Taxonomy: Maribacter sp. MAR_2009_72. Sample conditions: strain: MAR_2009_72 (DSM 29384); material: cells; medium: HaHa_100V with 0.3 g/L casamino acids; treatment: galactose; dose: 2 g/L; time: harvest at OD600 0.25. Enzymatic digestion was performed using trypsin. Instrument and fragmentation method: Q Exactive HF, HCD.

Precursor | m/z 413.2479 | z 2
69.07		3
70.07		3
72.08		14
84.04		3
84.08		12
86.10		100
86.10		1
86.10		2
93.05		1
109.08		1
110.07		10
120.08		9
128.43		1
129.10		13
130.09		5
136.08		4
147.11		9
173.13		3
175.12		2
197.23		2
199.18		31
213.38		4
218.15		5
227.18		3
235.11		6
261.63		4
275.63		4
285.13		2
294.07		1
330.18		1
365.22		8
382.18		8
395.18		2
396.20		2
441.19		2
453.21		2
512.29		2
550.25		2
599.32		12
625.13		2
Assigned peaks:
| m/z | ion |
|---|---|
| 147.11 | y1 |
| 218.15 | y2 |
| 365.22 | y3 |
| 512.29 | y4 |
| 599.32 | y5 |
| 227.18 | b2 |
| 129.10 | y1-H2O |
| 130.09 | y1-NH3 |
| 199.18 | a2 |
| 235.11 | internal SF |
| 382.18 | internal SFF |
| 453.21 | internal SFFA |
| 84.08 | imm. K-NH3 |
| 86.10 | imm. L/I |
| 120.08 | imm. F |
Call: IISFFAK (firm, 99%)
Chemical formula: C42H64N8O9; Precursor mass error: +2.0 ppm; Cleavages seen: 5 of 6; Precursor neutral mass: 824.481 Da; Order not fixed by the main ion series: none